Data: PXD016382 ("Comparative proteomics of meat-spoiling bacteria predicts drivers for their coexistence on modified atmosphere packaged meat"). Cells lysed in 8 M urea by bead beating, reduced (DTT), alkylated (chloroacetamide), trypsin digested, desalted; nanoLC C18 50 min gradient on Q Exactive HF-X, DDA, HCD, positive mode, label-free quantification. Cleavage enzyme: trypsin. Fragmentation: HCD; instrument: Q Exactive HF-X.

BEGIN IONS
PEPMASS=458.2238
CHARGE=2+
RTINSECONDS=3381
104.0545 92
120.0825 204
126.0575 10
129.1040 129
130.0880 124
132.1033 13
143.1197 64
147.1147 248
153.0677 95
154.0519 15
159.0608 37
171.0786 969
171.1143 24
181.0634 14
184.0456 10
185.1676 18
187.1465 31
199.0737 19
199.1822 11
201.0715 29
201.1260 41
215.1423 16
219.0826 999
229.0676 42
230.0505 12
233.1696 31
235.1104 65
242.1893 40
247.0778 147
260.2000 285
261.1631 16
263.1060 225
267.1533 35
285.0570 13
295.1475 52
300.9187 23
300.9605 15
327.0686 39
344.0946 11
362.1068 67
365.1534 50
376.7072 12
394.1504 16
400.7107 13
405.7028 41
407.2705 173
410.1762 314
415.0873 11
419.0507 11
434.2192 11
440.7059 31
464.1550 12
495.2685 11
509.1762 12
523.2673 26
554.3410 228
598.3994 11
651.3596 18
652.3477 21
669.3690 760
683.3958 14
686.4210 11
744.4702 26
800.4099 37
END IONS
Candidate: DMDFFLK, 99%
Formula: C43H62N8O12S
Intensity explained: 71%
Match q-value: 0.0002
Measured neutral mass: 914.433 Da
Ions assigned: y1 +K (147.1147), y2 +L (260.2000), y3 +F (407.2705), y4 +F (554.3410), y5 +D (669.3690), y6 +M (800.4099), y6^2+ (400.7107), b2 +DM (247.0778), b3 +D (362.1068), b4 +F (509.1762), y1-18 (129.1040), y1-17 (130.0880), y2-18 (242.1893), y5-18 (651.3596), y5-17 (652.3477), b2-18 (229.0676), b3-18 (344.0946), a2 (219.0826), internal FL-28 (233.1696), internal DF-28 (235.1104), internal FL (261.1631), internal DF (263.1060), internal FF-28 (267.1533), internal FF (295.1475), internal MDF (394.1504), internal DFF (410.1762), immonium M (104.0545), immonium F (120.0825)